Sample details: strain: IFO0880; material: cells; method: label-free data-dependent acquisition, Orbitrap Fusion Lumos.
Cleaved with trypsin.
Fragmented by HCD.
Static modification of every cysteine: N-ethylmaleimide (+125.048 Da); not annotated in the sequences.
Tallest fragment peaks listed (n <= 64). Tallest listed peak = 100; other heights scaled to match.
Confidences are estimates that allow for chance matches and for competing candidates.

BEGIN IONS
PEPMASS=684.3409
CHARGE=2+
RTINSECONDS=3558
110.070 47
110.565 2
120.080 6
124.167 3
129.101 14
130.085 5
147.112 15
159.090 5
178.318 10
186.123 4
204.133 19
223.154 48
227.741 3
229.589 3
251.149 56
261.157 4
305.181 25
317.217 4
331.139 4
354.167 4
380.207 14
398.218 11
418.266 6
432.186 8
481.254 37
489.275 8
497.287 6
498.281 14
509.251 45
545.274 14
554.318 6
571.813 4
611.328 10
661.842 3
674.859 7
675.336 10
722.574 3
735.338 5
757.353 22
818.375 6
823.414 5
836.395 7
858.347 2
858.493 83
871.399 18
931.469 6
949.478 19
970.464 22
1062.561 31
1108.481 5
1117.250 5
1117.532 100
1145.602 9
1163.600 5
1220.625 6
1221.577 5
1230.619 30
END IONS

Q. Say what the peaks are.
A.
110.070,imm(H)
120.080,imm(F)
129.101,y1-H2O+
130.085,y1-NH3+
147.112,y1+
223.154,a2+
251.149,b2+
261.157,int LF
317.217,y3+
380.207,b3-H2O+
398.218,b3+
497.287,b4+
545.274,y4+
611.328,b5+
675.336,p-H2O++
757.353,y6+
823.414,b7+
871.399,y7+
970.464,y8+
1108.481,b9+
1117.532,y9+
1221.577,b10+
1230.619,y10+

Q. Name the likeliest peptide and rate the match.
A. HLFVNPDCGLK (confidence 0.99)

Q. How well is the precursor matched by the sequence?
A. Theoretical m/z 684.3425; mass error -2.3 ppm.

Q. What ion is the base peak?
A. The peak at m/z 1117.532 is the ion y9+, which here means the last 9 residues (FVNPDCGLK), charge 1+.

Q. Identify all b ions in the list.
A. b2, b3, b4, b5, b7, b9 and b10.

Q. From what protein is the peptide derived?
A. 5-methyltetrahydropteroyltriglutamate--homocysteine S-methyltransferase (AAT19DRAFT_9825, A0A2T0A131, Rhodotorula toruloides), residues 731 to 741 (shared; other genes: 2).